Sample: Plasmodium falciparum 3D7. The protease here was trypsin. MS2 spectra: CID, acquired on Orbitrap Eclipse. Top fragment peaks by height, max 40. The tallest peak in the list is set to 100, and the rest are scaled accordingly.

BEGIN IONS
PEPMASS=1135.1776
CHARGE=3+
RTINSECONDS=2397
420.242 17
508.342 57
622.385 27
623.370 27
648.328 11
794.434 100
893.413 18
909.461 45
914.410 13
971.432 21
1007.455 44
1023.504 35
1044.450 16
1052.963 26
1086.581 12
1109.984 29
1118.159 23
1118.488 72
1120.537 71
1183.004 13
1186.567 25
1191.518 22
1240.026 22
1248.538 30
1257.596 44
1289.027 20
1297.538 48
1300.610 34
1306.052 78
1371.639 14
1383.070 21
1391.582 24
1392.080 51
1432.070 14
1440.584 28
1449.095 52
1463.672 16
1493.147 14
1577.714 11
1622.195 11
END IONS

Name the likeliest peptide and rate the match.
{"[TMTpro]-DNNMNNIHNNNNNNYNYNNGDNGK[TMTpro]": "fairly high, 90%"}

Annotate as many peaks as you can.
508.342 y2 | 622.385 y3 | 794.434 y5 | 420.242 b1 | 648.328 b3 | 893.413 b5 | 1007.455 b6 | 1120.537 b7 | 1257.596 b8 | 1371.639 b9 | 914.410 b13^2 | 971.432 b14^2 | 1052.963 b15^2 | 1109.984 b16^2 | 1191.518 b17^2 | 1248.538 b18^2 | 1391.582 b21^2 | 1044.450 b15-NH3^2 | 1183.004 b17-NH3^2 | 1240.026 b18-NH3^2 | 1383.070 b21-NH3^2 | 1392.080 b21^2 13C